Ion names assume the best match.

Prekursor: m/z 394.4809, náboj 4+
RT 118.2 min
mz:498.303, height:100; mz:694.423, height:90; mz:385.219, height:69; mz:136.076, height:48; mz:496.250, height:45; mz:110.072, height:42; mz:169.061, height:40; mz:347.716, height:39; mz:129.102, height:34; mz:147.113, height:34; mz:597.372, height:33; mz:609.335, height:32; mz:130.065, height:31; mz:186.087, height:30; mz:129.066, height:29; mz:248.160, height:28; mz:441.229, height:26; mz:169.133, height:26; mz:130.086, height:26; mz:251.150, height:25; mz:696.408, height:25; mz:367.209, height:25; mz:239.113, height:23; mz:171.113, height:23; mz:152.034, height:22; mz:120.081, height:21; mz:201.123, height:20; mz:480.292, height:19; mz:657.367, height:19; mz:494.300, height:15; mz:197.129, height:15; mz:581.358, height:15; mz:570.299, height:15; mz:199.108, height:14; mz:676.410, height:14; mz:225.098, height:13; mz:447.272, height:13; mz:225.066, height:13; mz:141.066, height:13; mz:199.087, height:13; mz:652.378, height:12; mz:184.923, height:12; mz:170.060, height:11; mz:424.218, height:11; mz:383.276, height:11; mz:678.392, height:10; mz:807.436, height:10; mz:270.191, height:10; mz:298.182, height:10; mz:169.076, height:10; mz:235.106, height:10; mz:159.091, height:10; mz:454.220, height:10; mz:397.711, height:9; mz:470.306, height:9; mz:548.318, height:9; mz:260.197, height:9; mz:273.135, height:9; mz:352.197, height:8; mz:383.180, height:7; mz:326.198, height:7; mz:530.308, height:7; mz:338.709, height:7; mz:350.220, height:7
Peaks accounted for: 147.113: y1 | 248.160: y2 | 385.219: y3 | 498.303: y4 | 597.372: y5 | 694.423: y6 | 347.716: y6++ | 298.182: y8+++ | 581.358: y10++ | 186.087: b2 | 570.299: b5 | 129.102: y1-H2O | 130.086: y1-NH3 | 367.209: y3-H2O | 480.292: y4-H2O | 676.410: y6-H2O | 338.709: y6-H2O++ | 494.300: y9-H2O++ | 169.061: b2-NH3 | 169.133: internal-PV-CO | 171.113: internal-PT-CO | 197.129: internal-PV | 199.108: internal-PT | 239.113: internal-HT | 251.150: internal-IH | 270.191: internal-IR | 350.220: internal-VIH | 352.197: internal-IHT | 383.276: internal-IRI | 447.272: internal-PVIH | 548.318: internal-PVIHT | 110.072: imm. H
Best candidate: GQDIRIPTPVIHTK
Confidence: almost certain
Also possible: -
PTMs: none
Chemical formula: C70H119N21O20
Theoretical neutral mass: 1573.8940 Da
Error: +0.3 ppm
Matched intensity: 62%
Bonds covered: 10 of 13
From protein: Creatine kinase U-type, mitochondrial (CKMT1A, P12532)
Residues: 403-416
Taxon: Homo sapiens
Neutral mass: 1573.894 Da
Residues whose order the peaks leave open: G1-Q2, D3-I4, P7-T8

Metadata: Sample from Homo sapiens. Sample conditions: material: high-grade serous ovarian tumour tissue; clinical group: high-grade serous ovarian cancer. Proteins were digested with trypsin. The data were collected using HCD fragmentation.